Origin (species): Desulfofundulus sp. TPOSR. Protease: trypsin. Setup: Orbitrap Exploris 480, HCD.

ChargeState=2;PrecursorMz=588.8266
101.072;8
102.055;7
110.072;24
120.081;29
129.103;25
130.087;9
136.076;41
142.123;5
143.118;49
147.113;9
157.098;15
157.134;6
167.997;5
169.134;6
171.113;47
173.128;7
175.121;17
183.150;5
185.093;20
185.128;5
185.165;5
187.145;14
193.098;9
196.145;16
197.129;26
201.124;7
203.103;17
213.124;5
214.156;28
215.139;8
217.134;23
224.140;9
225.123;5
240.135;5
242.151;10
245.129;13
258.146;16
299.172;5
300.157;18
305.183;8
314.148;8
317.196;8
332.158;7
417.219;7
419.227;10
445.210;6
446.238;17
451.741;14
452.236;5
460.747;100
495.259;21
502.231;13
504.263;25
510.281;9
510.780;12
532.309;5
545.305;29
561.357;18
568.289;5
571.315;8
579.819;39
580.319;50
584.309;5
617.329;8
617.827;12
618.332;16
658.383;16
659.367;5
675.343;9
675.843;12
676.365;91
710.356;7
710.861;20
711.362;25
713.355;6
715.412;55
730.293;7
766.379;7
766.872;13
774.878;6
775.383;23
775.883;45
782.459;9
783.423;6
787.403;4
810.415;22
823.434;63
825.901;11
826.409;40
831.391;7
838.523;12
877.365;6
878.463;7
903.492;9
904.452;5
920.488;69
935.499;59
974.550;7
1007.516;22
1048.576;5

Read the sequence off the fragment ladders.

With a charge of 2+, the precursor at m/z 588.8266 amounts to 1175.639 Da as a neutral molecule.

Reading the y ions from the C-terminus, with water plus a proton (19.018) as the start:
y1 175.121: +156.103 = R
y3 317.196: +142.075 = a mass that would fit A + A
y4 446.238: +129.042 = E
y5 545.305: +99.067 = V
y6 658.383: +113.078 = L/I
y7 715.412: +57.029 = G
y9 935.499: +220.087 = possibly G + Y (order not shown)
y10 1048.576: +113.077 = L/I
Interval from the last y ion to the full peptide (MH+): 128.07 = Q

b series from the N-terminal end, starting value H+ (1.007):
b2 242.151: +241.144 = possibly L/I + Q (order not shown)
b3 299.172: +57.021 = G

The complement of y 715.412 lies 163.07 from b 299.172: Y

From these steps alone: QLGYGLVE(142.075 Da)R. Leu and Ile weigh the same, so both are written L.

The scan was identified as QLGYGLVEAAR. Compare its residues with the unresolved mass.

142.075: AA, 142.074 by calculation
Whole peptide: calculated 1175.630 Da, measured 1175.639.

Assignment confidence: 99%
Peak identities:
  101.072 a1
  102.055 E immonium
  136.076 Y immonium
  175.121 y1
  214.156 a2
  224.140 b2-H2O
  225.123 b2-NH3
  242.151 b2
  299.172 b3
  300.157 internal-VEA
  317.196 y3
  445.210 b4-NH3
  446.238 y4
  502.231 b5-NH3
  545.305 y5
  579.819 prec-H2O^2
  580.319 prec-H2O^2 M+1
  658.383 y6
  715.412 y7
  935.499 y9
  1048.576 y10